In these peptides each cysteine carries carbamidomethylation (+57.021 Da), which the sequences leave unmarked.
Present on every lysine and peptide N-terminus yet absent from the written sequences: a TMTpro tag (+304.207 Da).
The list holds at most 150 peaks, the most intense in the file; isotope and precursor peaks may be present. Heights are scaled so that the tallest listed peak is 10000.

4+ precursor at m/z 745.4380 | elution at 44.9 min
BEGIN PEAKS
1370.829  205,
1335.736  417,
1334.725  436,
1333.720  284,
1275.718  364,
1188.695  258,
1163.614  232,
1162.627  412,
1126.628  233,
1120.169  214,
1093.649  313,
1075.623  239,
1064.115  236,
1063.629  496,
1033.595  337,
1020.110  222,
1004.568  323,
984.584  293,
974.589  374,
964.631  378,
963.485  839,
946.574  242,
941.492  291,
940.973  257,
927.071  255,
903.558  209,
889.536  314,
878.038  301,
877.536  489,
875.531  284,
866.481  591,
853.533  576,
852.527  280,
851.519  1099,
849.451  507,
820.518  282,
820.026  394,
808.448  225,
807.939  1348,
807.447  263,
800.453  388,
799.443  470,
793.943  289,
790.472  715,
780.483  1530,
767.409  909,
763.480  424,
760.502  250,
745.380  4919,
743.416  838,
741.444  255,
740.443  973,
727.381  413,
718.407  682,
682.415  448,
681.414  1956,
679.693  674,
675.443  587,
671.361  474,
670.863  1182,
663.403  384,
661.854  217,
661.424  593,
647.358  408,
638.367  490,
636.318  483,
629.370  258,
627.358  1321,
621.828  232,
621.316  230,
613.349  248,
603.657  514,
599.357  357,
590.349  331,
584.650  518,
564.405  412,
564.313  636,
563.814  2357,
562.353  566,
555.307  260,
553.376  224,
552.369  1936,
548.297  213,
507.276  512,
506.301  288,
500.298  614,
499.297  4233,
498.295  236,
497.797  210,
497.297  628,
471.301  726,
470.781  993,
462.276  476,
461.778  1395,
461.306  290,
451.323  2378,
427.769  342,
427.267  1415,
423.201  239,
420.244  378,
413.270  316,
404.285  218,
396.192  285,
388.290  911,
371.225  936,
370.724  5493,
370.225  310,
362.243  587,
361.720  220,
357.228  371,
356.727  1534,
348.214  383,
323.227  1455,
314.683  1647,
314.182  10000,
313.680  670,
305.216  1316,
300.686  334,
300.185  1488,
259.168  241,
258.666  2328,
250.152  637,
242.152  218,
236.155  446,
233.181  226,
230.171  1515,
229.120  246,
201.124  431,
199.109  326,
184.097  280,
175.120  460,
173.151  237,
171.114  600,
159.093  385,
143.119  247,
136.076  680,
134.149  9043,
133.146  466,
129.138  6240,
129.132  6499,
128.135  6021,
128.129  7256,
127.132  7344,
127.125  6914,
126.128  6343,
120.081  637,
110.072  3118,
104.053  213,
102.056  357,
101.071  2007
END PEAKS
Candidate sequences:
1) GHQLLSADVDIKELAVETK (90%)
PTMs: only the fixed ones | Chemical formula: C114[13C]21H227N27[15N]6O40 | Error: -1.4 ppm | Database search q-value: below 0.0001 | From protein: Vesicle-fusing ATPase (Nsf, P46460) | Protein positions: 416-434
Explained peaks:
| m/z | ion |
|---|---|
| 314.182 | b_3++ |
| 134.149 | tag reporter |
| 127.132 | tag reporter |
| 128.129 | tag reporter |
| 127.125 | tag reporter |
| 129.132 | tag reporter |
| 126.128 | tag reporter |
| 129.138 | tag reporter |
| 128.135 | tag reporter |
| 370.724 | b_4++ |
| 499.297 | b_2 |
| 110.072 | imm. H |
| 451.323 | y_1 |
| 563.814 | b_8++ |
| 101.071 | imm. Q |
| 681.414 | y_3 |
| 552.369 | y_2 |
| 314.683 | b_3++ isotope |
| 780.483 | y_4 |
| 427.267 | b_5++ |
| 461.778 | b_6-H2O++ |
| 627.358 | b_3 |
| 305.216 | cleaved tag |
| 670.863 | b_10++ |
| 851.519 | y_5 |
| 470.781 | b_6++ |
| 740.443 | b_4 |
| 371.225 | b_4++ isotope |
| 471.301 | a_2 |
| 790.472 | int DIKE |
| 718.407 | b_11-H2O++ |
| 250.152 | b_2++ |
| 564.313 | b_8++ isotope |
| 497.297 | b_7-H2O++ |
| 500.298 | b_2 isotope |
| 171.114 | int AV |
| 661.424 | int DIK |
| 675.443 | int IKE |
| 853.533 | b_5 |
| 562.353 | int KE |
| 1063.629 | y_14++ |
| 877.536 | y_10++ |
| 462.276 | b_6-H2O++ isotope |
| 671.361 | b_10++ isotope |
| 133.146 | tag reporter |
| 682.415 | y_3 isotope |
| 201.124 | int LS |
| 763.480 | y_8++ |
| 820.026 | y_9++ |
| 663.403 | y_3-H2O |
| 102.056 | imm. E |
| 599.357 | a_3 |
| 427.769 | b_5++ isotope |
| 1093.649 | y_7 |
| 878.038 | y_10++ isotope |
| 984.584 | y_12++ |
| 506.301 | b_7++ |
| 852.527 | y_5 isotope |
| 555.307 | b_8-NH3++ |
| 629.370 | b_12+++ |
| 741.444 | b_4 isotope |
| 927.071 | y_11++ |
| 613.349 | b_9++ |
| 143.119 | int AV-CO |
| 229.120 | int DI |
| 498.295 | b_7-H2O++ 2nd isotope |
| 1126.628 | b_8 |
| 553.376 | y_2 isotope |
| 1020.110 | y_13++ |
| 361.720 | b_4-H2O++ |
| 242.152 | int QL |
| 661.854 | b_10-H2O++ |
| 1120.169 | y_15++ |
| 497.797 | b_7-H2O++ isotope |

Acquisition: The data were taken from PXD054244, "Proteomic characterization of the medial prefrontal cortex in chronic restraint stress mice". The sample was taken from Mus musculus. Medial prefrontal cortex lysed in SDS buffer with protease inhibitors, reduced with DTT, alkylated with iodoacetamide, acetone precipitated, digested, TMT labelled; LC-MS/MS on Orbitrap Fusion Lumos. The protease here was trypsin. The experiment used Orbitrap Fusion Lumos as its mass spectrometer.